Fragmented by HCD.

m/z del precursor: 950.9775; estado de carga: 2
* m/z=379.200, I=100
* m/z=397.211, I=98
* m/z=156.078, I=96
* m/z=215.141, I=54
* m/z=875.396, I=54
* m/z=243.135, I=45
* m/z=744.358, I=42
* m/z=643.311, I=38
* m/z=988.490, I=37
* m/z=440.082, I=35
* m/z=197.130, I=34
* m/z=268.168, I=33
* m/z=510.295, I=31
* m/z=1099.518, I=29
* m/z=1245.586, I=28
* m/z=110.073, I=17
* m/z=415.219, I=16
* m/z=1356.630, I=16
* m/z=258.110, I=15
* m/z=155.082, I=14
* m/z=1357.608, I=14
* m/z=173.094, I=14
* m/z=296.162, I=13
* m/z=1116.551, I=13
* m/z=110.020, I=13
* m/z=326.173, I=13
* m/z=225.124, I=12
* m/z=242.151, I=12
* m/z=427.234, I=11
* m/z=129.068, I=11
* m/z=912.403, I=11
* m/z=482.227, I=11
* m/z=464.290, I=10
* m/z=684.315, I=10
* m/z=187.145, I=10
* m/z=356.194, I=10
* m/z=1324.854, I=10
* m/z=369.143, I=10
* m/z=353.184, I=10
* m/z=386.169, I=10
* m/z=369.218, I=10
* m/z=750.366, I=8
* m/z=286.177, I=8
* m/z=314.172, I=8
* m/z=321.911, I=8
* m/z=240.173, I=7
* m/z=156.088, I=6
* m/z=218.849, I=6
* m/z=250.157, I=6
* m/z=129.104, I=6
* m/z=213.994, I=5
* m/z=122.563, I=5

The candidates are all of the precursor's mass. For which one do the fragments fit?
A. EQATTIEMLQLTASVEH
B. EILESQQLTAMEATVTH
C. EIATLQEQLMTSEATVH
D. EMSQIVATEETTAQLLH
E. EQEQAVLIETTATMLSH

Candidate C. Matching b and y ions: 3 for A, 3 for B, 12 for C, 2 for D and 3 for E.

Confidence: 0.99
Annotated peaks:
b4-H2O 397.211
y1 156.078
a2 215.141
y8 875.396
b2 243.135
y7 744.358
y6 643.311
y9 988.490
b5-H2O 510.295
y10-NH3 1099.518
y11 1245.586
immonium H 110.073
b4 415.219
y12-NH3 1356.630
int(QE) 258.110
int(AT-H2O) 155.082
int(AT) 173.094
b3-H2O 296.162
y10 1116.551
b2-H2O 225.124
int(LQ) 242.151
y4 427.234
y3 356.194
int(QEQ) 386.169
a3 286.177
b3 314.172